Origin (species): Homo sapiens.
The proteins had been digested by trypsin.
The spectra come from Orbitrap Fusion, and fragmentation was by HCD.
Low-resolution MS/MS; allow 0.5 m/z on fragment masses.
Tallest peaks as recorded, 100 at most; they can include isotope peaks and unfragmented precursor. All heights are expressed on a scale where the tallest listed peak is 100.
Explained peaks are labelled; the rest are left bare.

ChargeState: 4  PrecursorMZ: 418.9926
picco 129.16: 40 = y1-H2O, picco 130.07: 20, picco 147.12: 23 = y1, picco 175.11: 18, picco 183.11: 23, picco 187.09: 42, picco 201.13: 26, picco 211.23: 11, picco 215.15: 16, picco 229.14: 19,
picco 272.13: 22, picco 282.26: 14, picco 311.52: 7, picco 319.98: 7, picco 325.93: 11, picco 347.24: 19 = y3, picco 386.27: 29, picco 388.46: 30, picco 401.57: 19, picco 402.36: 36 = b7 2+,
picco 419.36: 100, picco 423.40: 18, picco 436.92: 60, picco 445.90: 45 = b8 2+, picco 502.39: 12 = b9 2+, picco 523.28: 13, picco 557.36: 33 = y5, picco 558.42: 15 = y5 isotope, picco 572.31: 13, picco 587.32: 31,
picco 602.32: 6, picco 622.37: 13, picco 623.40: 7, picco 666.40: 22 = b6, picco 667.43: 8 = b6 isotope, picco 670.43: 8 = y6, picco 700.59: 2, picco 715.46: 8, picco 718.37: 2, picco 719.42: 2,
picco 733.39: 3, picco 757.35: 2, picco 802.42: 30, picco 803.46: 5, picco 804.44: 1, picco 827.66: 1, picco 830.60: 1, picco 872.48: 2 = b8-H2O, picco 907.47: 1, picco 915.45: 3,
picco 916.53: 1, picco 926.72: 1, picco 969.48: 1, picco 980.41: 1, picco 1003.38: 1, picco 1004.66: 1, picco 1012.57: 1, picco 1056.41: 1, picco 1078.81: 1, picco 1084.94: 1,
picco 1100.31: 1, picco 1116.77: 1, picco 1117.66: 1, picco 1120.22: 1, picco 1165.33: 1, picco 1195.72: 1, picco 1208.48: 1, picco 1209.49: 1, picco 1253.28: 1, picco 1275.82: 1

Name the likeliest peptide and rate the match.
HRSLTAHSLLPLAEK
Certainty: near certain

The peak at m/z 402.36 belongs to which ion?
The peak at m/z 402.36 is b7 2+: the first 7 residues (HRSLTAH), charge 2+.

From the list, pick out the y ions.
y1, y3, y5 and y6.